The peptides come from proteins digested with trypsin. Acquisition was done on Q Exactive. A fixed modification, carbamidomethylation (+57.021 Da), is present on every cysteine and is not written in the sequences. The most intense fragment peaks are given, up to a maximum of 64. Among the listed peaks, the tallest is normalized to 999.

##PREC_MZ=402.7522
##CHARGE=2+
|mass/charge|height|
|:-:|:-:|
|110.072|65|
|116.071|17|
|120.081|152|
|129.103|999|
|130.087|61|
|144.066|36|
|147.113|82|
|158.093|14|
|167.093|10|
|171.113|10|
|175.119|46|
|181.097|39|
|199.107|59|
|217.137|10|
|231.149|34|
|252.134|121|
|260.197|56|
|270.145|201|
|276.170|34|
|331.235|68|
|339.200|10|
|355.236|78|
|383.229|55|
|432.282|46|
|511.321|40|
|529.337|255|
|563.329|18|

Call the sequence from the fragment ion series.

The precursor's neutral mass is 803.490 Da, given m/z 402.7522 and charge 2+.

Starting from water plus a proton (19.018), the y series reads from the C-terminus:
y1 147.113: +128.095 = K
y2 260.197: +113.084 = L/I
y3 331.235: +71.038 = A
y4 432.282: +101.047 = T
y5 529.337: +97.055 = P
Between the last y ion and the whole peptide (MH+): 275.16 = possibly F + K (order not shown)

That gives [gap 275.16]PTALK; these steps do not settle the rest. Read L as L or I.

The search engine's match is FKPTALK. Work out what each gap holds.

275.16 = FK (calculated 275.163)
Peptide mass: 803.491 Da (calculated).

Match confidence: 99%
Labelled peaks:
120.081: F immonium
129.103: y1-H2O
130.087: y1-NH3
147.113: y1
252.134: internal PTA-H2O
260.197: y2
270.145: internal PTA
276.170: b2
331.235: y3
383.229: internal PTAL
432.282: y4
511.321: y5-H2O
529.337: y5